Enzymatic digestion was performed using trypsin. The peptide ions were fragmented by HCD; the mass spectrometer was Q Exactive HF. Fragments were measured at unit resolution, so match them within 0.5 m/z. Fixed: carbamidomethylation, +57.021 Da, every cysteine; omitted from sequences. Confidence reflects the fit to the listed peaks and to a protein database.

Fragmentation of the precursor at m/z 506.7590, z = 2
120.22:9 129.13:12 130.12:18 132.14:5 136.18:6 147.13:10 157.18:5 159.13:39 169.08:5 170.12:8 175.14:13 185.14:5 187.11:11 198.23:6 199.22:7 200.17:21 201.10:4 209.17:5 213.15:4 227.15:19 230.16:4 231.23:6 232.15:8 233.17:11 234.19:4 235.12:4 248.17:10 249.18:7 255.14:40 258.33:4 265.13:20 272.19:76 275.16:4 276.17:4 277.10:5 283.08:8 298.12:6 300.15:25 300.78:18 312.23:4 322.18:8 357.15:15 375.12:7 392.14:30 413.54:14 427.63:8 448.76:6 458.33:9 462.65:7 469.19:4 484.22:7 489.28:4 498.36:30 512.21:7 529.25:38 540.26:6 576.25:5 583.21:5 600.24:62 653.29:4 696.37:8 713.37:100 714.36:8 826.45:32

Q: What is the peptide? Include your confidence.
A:
1) WLLAHCGR - 99%

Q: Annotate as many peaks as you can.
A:
* 175.14 = y1
* 232.15 = y2
* 392.14 = y3
* 529.25 = y4
* 265.13 = y4 2+
* 600.24 = y5
* 300.78 = y5 2+
* 713.37 = y6
* 357.15 = y6 2+
* 826.45 = y7
* 300.15 = b2
* 484.22 = b4
* 157.18 = y1-H2O
* 375.12 = y3-NH3
* 512.21 = y4-NH3
* 583.21 = y5-NH3
* 696.37 = y6-NH3
* 272.19 = a2
* 714.36 = y6 isotope

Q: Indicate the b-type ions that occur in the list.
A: b2 and b4.